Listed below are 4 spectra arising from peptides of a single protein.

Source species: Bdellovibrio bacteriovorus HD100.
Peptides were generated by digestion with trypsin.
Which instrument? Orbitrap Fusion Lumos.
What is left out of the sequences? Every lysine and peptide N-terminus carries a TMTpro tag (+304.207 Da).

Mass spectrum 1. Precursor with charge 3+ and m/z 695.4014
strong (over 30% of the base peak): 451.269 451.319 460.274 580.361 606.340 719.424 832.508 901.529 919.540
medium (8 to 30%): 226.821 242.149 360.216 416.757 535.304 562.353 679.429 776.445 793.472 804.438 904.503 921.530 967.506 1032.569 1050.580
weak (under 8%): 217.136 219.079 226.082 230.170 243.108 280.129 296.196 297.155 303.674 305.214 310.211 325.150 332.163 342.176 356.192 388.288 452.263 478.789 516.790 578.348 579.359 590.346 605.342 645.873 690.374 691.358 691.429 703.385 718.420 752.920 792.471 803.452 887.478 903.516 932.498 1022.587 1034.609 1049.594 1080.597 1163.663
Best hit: TEALISMIQNVEK
Reliability: 0.99
Peak assignments: 219.079 SM internal | 242.149 IQ internal | 243.108 QN internal | 305.214 tag ion | 332.163 ISM internal | 342.176 QNV internal | 356.192 IQN internal | 451.319 y1 | 452.263 y5-H2O^2 | 535.304 b2 | 562.353 y2-H2O | 578.348 a3 | 580.361 y2 | 606.340 b3 | 679.429 y3 | 691.429 a4 | 719.424 b4 | 776.445 y4-NH3 | 793.472 y4 | 832.508 b5 | 901.529 b6-H2O | 903.516 y5-H2O | 904.503 y5-NH3 | 919.540 b6 | 921.530 y5 | 1022.587 a7 | 1032.569 b7-H2O | 1034.609 y6 | 1050.580 b7 | 1163.663 b8

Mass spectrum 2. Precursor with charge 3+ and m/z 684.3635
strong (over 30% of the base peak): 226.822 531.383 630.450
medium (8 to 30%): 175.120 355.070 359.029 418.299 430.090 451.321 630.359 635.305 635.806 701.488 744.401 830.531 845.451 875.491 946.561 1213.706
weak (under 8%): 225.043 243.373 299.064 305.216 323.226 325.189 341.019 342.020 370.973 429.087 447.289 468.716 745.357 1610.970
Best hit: ILVAEDNM[Oxidation]TNQEVVR
Reliability: 0.99
Peak assignments: 175.120 y1 | 305.216 tag ion | 418.299 b1 | 531.383 b2 | 630.359 y5 | 630.450 b3 | 701.488 b4 | 744.401 y6 | 830.531 b5 | 845.451 y7

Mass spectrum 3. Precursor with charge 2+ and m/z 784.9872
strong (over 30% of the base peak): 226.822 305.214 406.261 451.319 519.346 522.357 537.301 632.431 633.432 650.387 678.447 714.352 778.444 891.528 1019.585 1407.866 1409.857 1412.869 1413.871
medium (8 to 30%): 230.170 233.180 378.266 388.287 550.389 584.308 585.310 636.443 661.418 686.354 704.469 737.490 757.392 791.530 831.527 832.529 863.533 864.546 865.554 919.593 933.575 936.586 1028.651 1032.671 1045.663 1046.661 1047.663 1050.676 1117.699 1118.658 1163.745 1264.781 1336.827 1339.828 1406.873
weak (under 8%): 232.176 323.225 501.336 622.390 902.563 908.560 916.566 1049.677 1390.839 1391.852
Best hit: TMLQIQVK
Reliability: 0.99
Peak assignments: 305.214 tag ion | 378.266 a1 | 406.261 b1 | 451.319 y1 | 537.301 b2 | 550.389 y2 | 622.390 a3 | 650.387 b3 | 661.418 y3-NH3 | 678.447 y3 | 778.444 b4 | 791.530 y4 | 863.533 a5 | 891.528 b5 | 902.563 y5-NH3 | 919.593 y5 | 1019.585 b6 | 1032.671 y6 | 1118.658 b7
Another precursor seems to contribute: TLLAQTIAK (2+, m/z 784.01): 519.346 b2 | 522.357 y2 | 632.431 b3 | 831.527 b5 | 864.546 y5 | 1045.663 b7

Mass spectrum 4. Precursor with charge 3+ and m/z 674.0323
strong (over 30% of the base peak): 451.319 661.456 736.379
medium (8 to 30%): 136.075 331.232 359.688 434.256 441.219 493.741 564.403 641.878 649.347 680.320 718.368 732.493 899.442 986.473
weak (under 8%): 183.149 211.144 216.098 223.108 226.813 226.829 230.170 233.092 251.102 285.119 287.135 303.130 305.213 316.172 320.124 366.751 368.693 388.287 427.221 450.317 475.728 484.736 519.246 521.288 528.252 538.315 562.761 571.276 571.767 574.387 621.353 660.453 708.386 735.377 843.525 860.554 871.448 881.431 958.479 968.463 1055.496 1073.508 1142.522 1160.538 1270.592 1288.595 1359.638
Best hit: ESQSYSSSQAPLK
Reliability: 0.99
Peak assignments: 136.075 Y immonium | 183.149 PL-CO internal | 211.144 PL internal | 216.098 SQ internal | 223.108 SY-CO internal | 233.092 SY-H2O internal | 251.102 SY internal | 285.119 SQS-H2O internal | 287.135 SQA internal | 303.130 SQS internal | 305.213 tag ion | 331.232 y3^2 | 366.751 y4^2 | 434.256 b1 | 451.319 y1 | 521.288 b2 | 564.403 y2 | 621.353 a3 | 649.347 b3 | 661.456 y3 | 708.386 a4 | 718.368 b4-H2O | 732.493 y4 | 736.379 b4 | 843.525 y5-NH3 | 860.554 y5 | 871.448 a5 | 881.431 b5-H2O | 899.442 b5 | 958.479 a6 | 968.463 b6-H2O | 986.473 b6 | 1055.496 b7-H2O | 1073.508 b7 | 1142.522 b8-H2O | 1160.538 b8 | 1270.592 b9-H2O | 1288.595 b9 | 1359.638 b10

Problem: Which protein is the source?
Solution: Sensory/regulatory protein RpfC (Bd3430, Q6MHV5).

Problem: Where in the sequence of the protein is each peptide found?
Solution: TEALISMIQNVEK (45-57), TMLQIQVK (383-390), ESQSYSSSQAPLK (472-484), ILVAEDNMTNQEVVR (485-499).

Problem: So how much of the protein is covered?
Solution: The protein has 734 residues and they cover 49 of them (7%).